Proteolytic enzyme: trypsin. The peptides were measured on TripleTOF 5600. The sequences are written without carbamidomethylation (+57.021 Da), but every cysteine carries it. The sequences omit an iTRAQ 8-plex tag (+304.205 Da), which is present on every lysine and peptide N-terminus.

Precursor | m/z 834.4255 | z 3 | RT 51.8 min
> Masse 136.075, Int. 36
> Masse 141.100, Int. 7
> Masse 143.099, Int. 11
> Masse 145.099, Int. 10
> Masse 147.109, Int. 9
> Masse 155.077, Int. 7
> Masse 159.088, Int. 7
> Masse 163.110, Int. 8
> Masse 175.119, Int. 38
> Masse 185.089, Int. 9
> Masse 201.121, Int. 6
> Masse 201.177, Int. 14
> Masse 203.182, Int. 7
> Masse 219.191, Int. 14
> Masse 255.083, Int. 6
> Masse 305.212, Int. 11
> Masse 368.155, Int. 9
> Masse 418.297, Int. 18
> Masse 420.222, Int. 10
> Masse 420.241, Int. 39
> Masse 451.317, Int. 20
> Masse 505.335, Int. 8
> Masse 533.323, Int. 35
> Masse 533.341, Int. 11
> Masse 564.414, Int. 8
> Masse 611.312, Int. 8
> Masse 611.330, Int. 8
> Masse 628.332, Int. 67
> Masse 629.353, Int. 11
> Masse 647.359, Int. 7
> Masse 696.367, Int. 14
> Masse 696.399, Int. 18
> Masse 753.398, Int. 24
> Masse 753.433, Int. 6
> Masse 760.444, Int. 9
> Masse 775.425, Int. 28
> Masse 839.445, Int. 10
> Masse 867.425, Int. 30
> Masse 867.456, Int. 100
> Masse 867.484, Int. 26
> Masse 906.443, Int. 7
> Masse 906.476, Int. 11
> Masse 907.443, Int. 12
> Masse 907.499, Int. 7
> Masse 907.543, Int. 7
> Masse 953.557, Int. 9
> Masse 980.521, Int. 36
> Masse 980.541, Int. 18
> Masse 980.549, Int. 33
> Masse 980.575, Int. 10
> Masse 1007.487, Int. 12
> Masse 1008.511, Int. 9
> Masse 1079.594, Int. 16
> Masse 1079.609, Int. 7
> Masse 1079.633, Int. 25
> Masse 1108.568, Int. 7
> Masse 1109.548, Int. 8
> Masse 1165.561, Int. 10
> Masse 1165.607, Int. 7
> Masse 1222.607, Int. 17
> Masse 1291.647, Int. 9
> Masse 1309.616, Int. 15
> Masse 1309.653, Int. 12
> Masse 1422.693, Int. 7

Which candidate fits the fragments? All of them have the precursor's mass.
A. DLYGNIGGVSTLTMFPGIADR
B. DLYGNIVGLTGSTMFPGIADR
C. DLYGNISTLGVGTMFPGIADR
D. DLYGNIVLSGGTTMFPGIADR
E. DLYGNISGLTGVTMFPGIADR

Option: D; peptide: DLYGNIVLSGGTTMFPGIADR. Matched b and y ion counts: 12 for A, 13 for B, 11 for C, 17 for D and 11 for E.

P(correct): 99%
Ions assigned: y1 +R = 175.119 | y6 = 628.332 | y7 +F = 775.425 | y8 +M = 906.443 | y9 +T = 1007.487 | y10 +T = 1108.568 | y11 +G = 1165.561 | y12 +G = 1222.607 | y13 +S = 1309.616 | y14 +L = 1422.693 | b1 +D = 420.241 | b2 +L = 533.323 | b3 +Y = 696.399 | b4 +G = 753.398 | b5 +N = 867.456 | b6 +I = 980.541 | b7 +V = 1079.609 | y6-NH3 = 611.312 | a2 = 505.335 | immonium Y = 136.075 | cleaved tag = 305.212